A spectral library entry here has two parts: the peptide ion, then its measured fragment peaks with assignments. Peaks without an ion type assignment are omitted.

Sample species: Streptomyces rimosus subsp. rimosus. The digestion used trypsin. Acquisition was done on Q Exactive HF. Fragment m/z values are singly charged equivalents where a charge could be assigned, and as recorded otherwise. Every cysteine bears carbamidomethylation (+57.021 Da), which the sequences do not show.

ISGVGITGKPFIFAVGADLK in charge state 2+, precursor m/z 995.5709
147.11 31 y1+
201.12 12 b2+
240.14 13 b3-H2O+
258.15 14 b3+
260.20 25 y2+
287.17 15 TGK internal
301.15 14 SGVG internal
375.22 8 y3+
386.24 18 a5+
414.24 26 b5+
499.33 22 a6+
503.29 31 y5+
527.32 9 b6+
576.32 8 PFIFA internal
602.35 15 y6+
673.39 13 y7+
813.49 9 b9+
820.46 19 y8+
1057.60 11 b11+
1177.67 100 y11+
1362.78 26 y13+
1463.83 48 y14+
1633.94 16 y16+
1730.95 14 b18+
1877.06 14 y19+
1990.15 70 parent+
Certainty: confident